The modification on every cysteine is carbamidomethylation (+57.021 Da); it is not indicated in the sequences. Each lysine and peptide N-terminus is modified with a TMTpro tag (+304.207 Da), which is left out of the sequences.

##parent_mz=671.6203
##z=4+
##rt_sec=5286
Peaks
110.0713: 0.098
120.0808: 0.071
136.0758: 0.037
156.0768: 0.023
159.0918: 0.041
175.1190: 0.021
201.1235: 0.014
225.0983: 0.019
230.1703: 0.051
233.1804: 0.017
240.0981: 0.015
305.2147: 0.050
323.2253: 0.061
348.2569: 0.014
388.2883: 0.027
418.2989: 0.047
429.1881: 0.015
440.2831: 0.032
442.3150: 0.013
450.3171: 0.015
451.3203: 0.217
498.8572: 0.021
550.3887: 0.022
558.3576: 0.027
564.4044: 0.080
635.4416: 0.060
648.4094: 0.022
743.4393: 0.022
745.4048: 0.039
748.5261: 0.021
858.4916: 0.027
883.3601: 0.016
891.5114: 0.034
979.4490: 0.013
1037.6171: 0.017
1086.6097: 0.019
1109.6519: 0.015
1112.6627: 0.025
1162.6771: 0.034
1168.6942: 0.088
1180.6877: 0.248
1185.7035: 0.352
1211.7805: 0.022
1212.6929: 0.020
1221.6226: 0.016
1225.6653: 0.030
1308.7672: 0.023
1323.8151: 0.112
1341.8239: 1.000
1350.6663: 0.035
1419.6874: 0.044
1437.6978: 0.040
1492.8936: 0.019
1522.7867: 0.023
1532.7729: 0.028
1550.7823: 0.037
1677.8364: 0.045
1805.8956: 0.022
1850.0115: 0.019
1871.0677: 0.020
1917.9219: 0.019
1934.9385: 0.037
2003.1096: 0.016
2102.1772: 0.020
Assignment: HSFGPLDYESLQQELALK, very likely
Formula: C110[13C]14H193N25[15N]4O36 | Error: +0.3 ppm | Bond coverage: 8 of 17 | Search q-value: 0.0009 | Protein match: Isoform 2 of Glutaminase kidney isoform, mitochondrial (Gls, P13264-2) | Protein positions: 556-573 | Observed mass: 2682.452 Da | Order taken from the database: H1-Y8, Q12-E14
Annotated peaks:
451.3203	y1
110.0713	imm. H
564.4044	y2
120.0808	imm. F
635.4416	y3
305.2147	cleaved tag
1419.6874	b10-H2O
1437.6978	b10
1550.7823	b11
136.0758	imm. Y
1350.6663	b9
1532.7729	b11-H2O
1522.7867	a11
748.5261	y4
1917.9219	b14-H2O
1221.6226	b8

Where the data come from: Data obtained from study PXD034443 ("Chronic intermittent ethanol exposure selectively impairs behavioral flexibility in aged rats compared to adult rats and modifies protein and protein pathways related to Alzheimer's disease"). The sample analysed here came from Rattus norvegicus. The digesting enzyme was trypsin. The experiment used Q Exactive HF as its mass spectrometer.